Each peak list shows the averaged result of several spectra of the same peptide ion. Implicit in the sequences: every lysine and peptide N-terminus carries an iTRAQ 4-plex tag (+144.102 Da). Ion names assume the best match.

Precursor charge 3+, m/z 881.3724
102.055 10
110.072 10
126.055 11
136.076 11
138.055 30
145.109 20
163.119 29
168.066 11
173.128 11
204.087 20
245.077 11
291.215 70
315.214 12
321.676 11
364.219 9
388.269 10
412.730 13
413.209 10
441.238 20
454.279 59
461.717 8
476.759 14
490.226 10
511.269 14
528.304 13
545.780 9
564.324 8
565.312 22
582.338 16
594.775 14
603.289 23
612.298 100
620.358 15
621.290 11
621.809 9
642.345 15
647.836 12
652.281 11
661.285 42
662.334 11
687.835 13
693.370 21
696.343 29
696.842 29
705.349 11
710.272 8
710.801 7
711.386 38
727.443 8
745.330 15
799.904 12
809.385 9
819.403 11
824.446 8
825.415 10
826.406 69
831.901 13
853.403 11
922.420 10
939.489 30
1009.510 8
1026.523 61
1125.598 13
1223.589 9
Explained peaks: 102.055 [Imm-E], 136.076 [Imm-Y], 145.109 [tag ion], 245.077 [int(DE)], 291.215 [y1], 321.676 [b5-H3PO4++], 454.279 [y2], 461.717 [b7-H3PO4++], 490.226 [b8-H3PO4++], 528.304 [b4-H3PO4], 564.324 [y3-H2O], 565.312 [y3-NH3], 582.338 [y3], 612.298 [y9-NH3++], 642.345 [b5-H3PO4], 693.370 [y4-H2O], 710.272 [b12-H3PO4++], 711.386 [y4], 809.385 [y5-NH3], 825.415 [a6], 826.406 [y5], 853.403 [b6], 922.420 [b7-H3PO4], 939.489 [y6], 1026.523 [y7], 1125.598 [y8], 1223.589 [y9-NH3]
Candidates, best first:
#1 RTGS[Phospho]NIS[Phospho]GASS[Phospho]DVSLDEQYK: weak, 40%
#2 RTGS[Phospho]NIS[Phospho]GAS[Phospho]SDVSLDEQYK: weak, 40%
#3 RT[Phospho]GSNIS[Phospho]GASS[Phospho]DVSLDEQYK: very weak, 10%
#4 RT[Phospho]GSNIS[Phospho]GAS[Phospho]SDVSLDEQYK: very weak, 10%
The site of the modification is ambiguous.
From protein: Oxysterol-binding protein 1 (Osbp, Q3B7Z2)
Protein positions: 374-393

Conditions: Taxonomy: Mus musculus. Fragmentation by HCD.